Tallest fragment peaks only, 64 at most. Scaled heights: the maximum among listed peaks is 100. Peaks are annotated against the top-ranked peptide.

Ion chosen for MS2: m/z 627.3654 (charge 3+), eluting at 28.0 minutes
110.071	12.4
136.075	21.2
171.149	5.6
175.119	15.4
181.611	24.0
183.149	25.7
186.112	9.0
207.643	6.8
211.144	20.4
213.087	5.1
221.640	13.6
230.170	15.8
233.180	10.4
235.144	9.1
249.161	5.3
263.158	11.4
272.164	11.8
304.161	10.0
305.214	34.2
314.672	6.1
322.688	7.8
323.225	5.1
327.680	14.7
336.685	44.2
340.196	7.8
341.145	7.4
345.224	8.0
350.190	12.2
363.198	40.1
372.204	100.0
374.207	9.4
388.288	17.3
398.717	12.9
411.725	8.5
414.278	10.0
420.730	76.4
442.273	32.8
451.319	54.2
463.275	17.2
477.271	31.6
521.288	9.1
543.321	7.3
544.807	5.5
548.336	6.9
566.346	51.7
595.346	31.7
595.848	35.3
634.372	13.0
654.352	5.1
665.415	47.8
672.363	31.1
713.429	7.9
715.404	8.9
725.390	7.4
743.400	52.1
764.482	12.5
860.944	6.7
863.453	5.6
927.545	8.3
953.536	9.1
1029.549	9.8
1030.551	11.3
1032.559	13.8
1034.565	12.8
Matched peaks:
- 451.319: y_1
- 566.346: y_2
- 665.415: y_3
- 764.482: y_4
- 927.545: y_5
- 442.273: b_1
- 221.640: b_1++
- 543.321: b_2
- 272.164: b_2++
- 672.363: b_3
- 336.685: b_3++
- 743.400: b_4
- 372.204: b_4++
- 420.730: b_5++
- 953.536: b_6
- 477.271: b_6++
- 548.336: y_2-H2O
- 263.158: b_2-H2O++
- 654.352: b_3-H2O
- 327.680: b_3-H2O++
- 725.390: b_4-H2O
- 363.198: b_4-H2O++
- 411.725: b_5-H2O++
- 414.278: a_1
- 715.404: a_4
- 183.149: int. PL-CO
- 211.144: int. PL
- 374.207: int. PLY
- 110.071: imm. H
- 136.075: imm. Y
- 305.214: cleaved tag
Proposed sequence: [TMTpro]-HTEAPLYVVDK[TMTpro]
Estimated confidence: very high
Mods: a TMTpro tag on the N-terminus and a TMTpro tag on K11
Elemental formula: C74[13C]14H140N16[15N]4O24
Calculated monoisotopic mass: 1879.0700 Da
Explained intensity: 68%
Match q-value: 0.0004
Source protein: Inactive tyrosine-protein kinase 7 (PTK7, Q13308)
Observed mass: 1879.074 Da
Residues whose order the peaks leave open: none

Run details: The sample was prepared from Homo sapiens. Conditions of this sample: material: Merkel cell carcinoma cells. Cleaved with trypsin. Spectra were recorded on Orbitrap Eclipse using HCD fragmentation.